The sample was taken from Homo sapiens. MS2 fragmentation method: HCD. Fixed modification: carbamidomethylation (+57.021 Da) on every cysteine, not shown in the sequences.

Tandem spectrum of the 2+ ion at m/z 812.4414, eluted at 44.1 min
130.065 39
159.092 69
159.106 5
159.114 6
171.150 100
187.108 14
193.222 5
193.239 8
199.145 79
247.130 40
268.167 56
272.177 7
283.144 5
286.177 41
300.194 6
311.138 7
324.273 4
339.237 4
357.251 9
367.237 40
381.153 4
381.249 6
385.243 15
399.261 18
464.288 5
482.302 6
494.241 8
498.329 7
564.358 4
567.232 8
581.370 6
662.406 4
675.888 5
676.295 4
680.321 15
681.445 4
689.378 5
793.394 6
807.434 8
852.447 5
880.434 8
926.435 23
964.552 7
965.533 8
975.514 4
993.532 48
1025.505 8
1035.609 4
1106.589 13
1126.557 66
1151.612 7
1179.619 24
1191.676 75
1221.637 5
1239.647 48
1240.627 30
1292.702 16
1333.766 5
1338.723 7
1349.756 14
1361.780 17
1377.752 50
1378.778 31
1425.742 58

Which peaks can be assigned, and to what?
159.092 (imm. W), 159.114 (int VS-CO), 171.150 (a(2)), 187.108 (int VS), 199.145 (b(2)), 247.130 (y(2)), 268.167 (b(3)-H2O), 286.177 (b(3)), 300.194 (int SVL), 357.251 (a(4)), 367.237 (b(4)-H2O), 381.153 (int HQD), 385.243 (b(4)), 399.261 (int VSVL), 494.241 (int LHQD), 498.329 (b(5)), 567.232 (int HQDW), 581.370 (b(6)-H2O), 676.295 (y(5)), 689.378 (b(12)^2), 926.435 (y(7)), 1025.505 (y(8)), 1126.557 (y(9)), 1191.676 (b(11)), 1221.637 (y(10)-H2O), 1239.647 (y(10)), 1349.756 (a(12)), 1377.752 (b(12)), 1425.742 (y(12))

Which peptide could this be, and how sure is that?
VVSVLTVLHQDWLN[+0.9840]
Probability correct: 0.99